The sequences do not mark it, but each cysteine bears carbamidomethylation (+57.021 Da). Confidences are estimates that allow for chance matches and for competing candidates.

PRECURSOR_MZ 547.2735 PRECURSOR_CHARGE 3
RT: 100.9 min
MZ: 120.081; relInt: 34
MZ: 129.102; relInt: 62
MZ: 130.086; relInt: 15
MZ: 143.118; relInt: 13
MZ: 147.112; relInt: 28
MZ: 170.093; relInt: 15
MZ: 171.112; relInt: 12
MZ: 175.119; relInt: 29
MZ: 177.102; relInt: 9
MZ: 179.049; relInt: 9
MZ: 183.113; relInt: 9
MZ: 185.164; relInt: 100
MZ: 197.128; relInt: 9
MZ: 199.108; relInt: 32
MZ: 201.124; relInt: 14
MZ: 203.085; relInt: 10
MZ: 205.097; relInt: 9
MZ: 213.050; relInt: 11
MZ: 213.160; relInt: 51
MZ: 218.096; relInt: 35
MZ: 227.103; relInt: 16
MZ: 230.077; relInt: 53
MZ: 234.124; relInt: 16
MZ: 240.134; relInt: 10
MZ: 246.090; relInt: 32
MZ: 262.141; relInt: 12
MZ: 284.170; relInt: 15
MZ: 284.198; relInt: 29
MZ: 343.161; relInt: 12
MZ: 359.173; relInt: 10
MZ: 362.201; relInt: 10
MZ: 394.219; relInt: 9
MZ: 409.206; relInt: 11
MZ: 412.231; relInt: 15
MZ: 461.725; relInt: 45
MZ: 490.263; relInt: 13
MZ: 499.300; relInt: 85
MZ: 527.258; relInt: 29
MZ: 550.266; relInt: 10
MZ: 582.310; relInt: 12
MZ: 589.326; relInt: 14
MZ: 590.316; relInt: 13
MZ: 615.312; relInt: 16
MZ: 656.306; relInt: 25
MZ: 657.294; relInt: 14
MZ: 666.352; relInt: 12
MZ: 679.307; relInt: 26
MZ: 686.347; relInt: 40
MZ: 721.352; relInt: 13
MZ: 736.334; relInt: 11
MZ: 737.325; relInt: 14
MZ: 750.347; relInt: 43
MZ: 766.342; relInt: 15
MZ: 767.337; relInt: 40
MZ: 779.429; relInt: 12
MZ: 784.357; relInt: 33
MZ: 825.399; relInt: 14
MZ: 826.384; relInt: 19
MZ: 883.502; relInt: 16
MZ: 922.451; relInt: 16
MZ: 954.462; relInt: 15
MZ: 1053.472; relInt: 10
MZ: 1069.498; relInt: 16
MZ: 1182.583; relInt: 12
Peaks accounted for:
mz,ion
147.11,y1
284.17,y2
412.23,y3
527.26,y4
656.31,y5
784.36,y6
954.46,y8
1069.50,y9
1182.58,y10
213.16,b2
686.35,b6
129.10,y1-H2O
130.09,y1-NH3
394.22,y3-H2O
766.34,y6-H2O
767.34,y6-NH3
185.16,a2
359.17,int(NML)
ID: LVNMLDAVQEN(deam)QHK
Posterior probability: 98%
Other candidates: nothing close
Elemental formula: C69H114N20O24S
Monoisotopic mass: 1638.8036 Da
Error: -3.0 ppm
Explained intensity: 38%
Cleavages seen: 10 of 13
Protein: Caveolae-associated protein 2 (CAVIN2, O95810)
Protein's organism: Homo sapiens
Measured neutral mass: 1638.799 Da

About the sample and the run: Material from Homo sapiens was analysed. Sample conditions: material: omental adipose tissue; method: label-free, Q Exactive. Proteolysis was carried out with trypsin. Fragmentation = HCD.